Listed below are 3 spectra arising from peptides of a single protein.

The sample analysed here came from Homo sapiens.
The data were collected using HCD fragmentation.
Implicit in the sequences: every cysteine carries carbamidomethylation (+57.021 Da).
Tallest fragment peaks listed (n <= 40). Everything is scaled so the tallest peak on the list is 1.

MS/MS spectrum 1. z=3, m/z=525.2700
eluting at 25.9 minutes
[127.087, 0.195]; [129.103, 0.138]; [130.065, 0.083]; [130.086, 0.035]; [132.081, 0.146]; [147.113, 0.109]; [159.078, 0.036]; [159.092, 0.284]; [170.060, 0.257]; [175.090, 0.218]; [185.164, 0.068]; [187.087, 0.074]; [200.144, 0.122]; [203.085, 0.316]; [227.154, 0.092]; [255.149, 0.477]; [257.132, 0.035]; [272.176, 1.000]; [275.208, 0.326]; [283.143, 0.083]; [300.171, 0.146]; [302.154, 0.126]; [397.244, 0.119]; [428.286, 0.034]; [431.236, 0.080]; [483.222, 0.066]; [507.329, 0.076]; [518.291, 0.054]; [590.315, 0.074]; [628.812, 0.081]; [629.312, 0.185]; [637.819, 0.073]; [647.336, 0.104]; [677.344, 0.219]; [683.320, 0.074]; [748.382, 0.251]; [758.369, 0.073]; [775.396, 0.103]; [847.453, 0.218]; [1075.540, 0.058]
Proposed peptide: WIQASNVQEQDKK
Confidence: secure
Fragment assignments:
- y1, 147.113
- y2, 275.208
- y4, 518.291
- y5, 647.336
- y6, 775.396
- y9, 1075.540
- y11++, 637.819
- b2, 300.171
- y1-H2O, 129.103
- y1-NH3, 130.086
- y6-NH3, 758.369
- y11-H2O++, 628.812
- y11-NH3++, 629.312
- b6-NH3, 683.320
- a2, 272.176
- internal-AS, 159.078
- imm(W), 159.092

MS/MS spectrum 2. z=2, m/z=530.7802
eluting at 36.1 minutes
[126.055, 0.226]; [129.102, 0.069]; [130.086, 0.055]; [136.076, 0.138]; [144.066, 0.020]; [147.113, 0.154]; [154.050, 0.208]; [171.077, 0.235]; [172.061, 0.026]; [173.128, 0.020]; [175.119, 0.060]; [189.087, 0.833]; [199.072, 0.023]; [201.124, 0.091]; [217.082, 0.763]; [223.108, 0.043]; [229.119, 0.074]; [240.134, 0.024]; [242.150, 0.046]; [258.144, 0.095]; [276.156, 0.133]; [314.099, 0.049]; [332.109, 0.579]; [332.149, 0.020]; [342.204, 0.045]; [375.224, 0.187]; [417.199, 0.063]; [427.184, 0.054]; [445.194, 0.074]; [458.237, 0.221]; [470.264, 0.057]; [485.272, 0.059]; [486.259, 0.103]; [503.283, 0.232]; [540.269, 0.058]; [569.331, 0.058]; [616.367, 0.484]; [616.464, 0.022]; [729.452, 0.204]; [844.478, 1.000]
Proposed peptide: SEDLLQVEK
Confidence: secure
Fragment assignments:
- y1, 147.113
- y2, 276.156
- y3, 375.224
- y4, 503.283
- y5, 616.367
- y6, 729.452
- y7, 844.478
- b2, 217.082
- b3, 332.109
- b4, 445.194
- y1-H2O, 129.102
- y1-NH3, 130.086
- y2-H2O, 258.144
- y4-H2O, 485.272
- y4-NH3, 486.259
- b2-H2O, 199.072
- b3-H2O, 314.099
- b4-H2O, 427.184
- b5-H2O, 540.269
- a2, 189.087
- a4, 417.199
- internal-DL-CO, 201.124
- internal-DL, 229.119
- internal-LQ, 242.150
- internal-DLL, 342.204
- internal-DLLQ, 470.264

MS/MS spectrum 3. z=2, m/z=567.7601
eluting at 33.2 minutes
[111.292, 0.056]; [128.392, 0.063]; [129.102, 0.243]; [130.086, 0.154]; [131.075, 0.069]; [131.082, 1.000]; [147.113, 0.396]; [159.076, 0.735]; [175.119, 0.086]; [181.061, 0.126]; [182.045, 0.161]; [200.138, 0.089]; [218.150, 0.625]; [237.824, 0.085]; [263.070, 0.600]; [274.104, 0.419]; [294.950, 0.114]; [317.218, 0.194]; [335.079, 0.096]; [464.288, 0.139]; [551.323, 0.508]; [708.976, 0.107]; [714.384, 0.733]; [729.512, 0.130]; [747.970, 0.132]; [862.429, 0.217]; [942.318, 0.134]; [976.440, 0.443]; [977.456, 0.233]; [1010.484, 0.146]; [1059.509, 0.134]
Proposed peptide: SADM(ox)YSFVAK
Confidence: secure
Fragment assignments:
- y1, 147.113
- y2, 218.150
- y3, 317.218
- y4, 464.288
- y5, 551.323
- y6, 714.384
- y8, 976.440
- b2, 159.076
- b3, 274.104
- y1-H2O, 129.102
- y1-NH3, 130.086
- y2-H2O, 200.138
- a2, 131.082
- internal-DM(ox), 263.070

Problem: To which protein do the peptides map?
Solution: Rho GTPase-activating protein 44 (ARHGAP44, Q17R89).

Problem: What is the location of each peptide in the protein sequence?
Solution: SEDLLQVEK (26-34), SADMYSFVAK (198-207), WIQASNVQEQDKK (347-359).

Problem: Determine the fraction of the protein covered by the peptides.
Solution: Coverage by residue: 32 of 818 (4%).